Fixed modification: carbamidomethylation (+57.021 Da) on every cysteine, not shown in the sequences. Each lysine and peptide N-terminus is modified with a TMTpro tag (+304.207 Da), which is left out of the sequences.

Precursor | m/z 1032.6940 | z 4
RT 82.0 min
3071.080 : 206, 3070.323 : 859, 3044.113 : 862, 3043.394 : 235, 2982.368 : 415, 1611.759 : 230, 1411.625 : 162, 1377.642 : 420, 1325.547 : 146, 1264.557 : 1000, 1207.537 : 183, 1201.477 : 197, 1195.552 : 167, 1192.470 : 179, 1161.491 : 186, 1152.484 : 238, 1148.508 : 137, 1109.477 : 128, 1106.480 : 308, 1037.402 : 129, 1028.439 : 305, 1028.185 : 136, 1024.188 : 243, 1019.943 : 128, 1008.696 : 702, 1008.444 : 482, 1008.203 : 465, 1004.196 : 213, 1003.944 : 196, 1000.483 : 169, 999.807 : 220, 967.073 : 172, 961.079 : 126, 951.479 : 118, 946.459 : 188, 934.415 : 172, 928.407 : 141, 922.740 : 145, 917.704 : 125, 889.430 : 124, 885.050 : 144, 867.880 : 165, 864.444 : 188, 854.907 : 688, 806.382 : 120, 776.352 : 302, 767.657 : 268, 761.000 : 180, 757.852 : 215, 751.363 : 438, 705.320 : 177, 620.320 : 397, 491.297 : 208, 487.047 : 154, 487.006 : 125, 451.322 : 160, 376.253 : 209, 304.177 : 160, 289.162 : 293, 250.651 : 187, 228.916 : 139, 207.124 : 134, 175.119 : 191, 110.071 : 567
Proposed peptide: AEDMLSEDTDADHGSDTGTS(+79.97)PPHLGTCGLATGEENR
How sure: 0.50
Other contenders: AEDMLSEDTDADHGS(+79.97)DTGTSPPHLGTCGLATGEENR (confidence 0.35); AEDMLSEDTDADHGSDT(+79.97)GTSPPHLGTCGLATGEENR (confidence 0.10); AEDMLSEDTDADHGSDTGT(+79.97)SPPHLGTCGLATGEENR (confidence 0.05)
The fragments leave the site open.
From protein: Serine/threonine-protein kinase WNK2 (Wnk2, Q3UH66)
Residues: 1205-1240
Observed mass: 4126.747 Da
Marked peaks (top candidate): 110.071 immonium H, 175.119 y1, 289.162 y2, 376.253 b1, 620.320 b3, 705.320 y6, 751.363 b4, 757.852 y14^2+, 776.352 y7, 806.382 y15^2+, 854.907 y16^2+, 864.444 b5, 867.880 b13^2+, 889.430 y8, 917.704 b23^3+, 946.459 y9, 951.479 b6, 1008.203 prec-98^4+, 1008.444 y19-18^2+, 1028.185 prec-18^4+, 1028.439 prec-17^4+, 1106.480 y10, 1148.508 y23-98^2+, 1161.491 b20-98^2+, 1195.552 b8, 1201.477 b20-18^2+, 1207.537 y11, 1264.557 y12, 1377.642 y13, 1411.625 b10, 1611.759 y15

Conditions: Taxon: Mus musculus. Experimental condition: material: whole brain; time: postnatal day 21; extract: phosphopeptide immunoaffinity enrichment. Protease: trypsin. Fragmentation by HCD; spectra measured on Orbitrap Fusion.